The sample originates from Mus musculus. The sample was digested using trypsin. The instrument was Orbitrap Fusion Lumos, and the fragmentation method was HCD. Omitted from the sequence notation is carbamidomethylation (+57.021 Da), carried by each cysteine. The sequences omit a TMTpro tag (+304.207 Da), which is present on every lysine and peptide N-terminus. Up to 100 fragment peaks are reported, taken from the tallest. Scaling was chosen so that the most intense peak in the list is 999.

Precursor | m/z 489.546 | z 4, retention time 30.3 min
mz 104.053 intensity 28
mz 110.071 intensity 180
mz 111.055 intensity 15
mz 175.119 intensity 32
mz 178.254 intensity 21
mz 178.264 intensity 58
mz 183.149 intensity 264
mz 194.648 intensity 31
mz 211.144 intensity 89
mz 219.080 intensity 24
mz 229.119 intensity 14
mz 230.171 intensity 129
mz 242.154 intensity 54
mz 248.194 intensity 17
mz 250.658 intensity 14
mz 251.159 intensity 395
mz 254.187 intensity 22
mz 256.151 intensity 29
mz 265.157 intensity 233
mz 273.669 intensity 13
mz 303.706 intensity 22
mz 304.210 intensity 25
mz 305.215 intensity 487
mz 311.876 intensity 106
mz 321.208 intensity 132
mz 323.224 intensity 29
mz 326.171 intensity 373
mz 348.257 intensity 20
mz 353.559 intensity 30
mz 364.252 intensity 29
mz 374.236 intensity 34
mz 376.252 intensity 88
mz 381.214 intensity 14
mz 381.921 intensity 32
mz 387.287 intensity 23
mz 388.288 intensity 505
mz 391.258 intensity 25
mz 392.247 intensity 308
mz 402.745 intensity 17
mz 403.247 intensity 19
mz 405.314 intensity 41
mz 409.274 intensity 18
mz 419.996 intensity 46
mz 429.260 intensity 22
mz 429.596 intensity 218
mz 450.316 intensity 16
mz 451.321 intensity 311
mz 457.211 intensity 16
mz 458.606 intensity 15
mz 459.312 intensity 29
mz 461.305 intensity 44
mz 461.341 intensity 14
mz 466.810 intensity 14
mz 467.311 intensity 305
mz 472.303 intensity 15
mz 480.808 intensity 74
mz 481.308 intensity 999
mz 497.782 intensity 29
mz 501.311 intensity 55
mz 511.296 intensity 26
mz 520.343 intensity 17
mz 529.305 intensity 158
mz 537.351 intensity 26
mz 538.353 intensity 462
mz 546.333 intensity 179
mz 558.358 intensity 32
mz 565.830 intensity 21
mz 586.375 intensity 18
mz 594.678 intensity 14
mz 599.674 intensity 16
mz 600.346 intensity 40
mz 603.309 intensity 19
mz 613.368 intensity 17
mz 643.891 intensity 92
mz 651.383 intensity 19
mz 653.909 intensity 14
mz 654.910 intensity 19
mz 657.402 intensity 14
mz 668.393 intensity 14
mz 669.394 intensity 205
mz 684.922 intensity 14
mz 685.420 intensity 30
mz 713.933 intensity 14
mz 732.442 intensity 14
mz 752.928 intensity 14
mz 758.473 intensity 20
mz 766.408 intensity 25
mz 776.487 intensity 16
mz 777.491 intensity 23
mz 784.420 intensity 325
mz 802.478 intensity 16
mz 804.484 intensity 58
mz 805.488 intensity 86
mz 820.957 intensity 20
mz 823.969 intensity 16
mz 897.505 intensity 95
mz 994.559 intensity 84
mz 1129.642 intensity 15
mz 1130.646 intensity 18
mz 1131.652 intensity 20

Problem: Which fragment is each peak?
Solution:
mz,ion
104.053,imm(M)
110.071,imm(H)
183.149,internal PL-CO
211.144,internal PL
219.080,internal MS
229.119,internal LD
256.151,b2-H2O++
265.157,b2++
305.215,whole tag
321.208,b3+++
326.171,internal PLD
353.559,b4+++
364.252,a1
391.258,b5+++
392.247,b1
429.596,b6+++
451.321,y1
457.211,internal PLDM
472.303,b3-H2O++
481.308,b3++
497.782,y6++
501.311,a2
511.296,b2-H2O
520.343,y2-H2O
529.305,b2
538.353,y2
586.375,b5++
643.891,b6++
651.383,y3-H2O
669.394,y3
713.933,y7++
752.928,b8++
758.473,internal KPLD
766.408,y4-H2O
784.420,y4
897.505,y5
994.559,y6

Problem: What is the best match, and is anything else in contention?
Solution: {"SHKPLDMSK": "99%"}

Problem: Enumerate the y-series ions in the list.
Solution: y1, y2, y3, y4, y5, y6 and y7.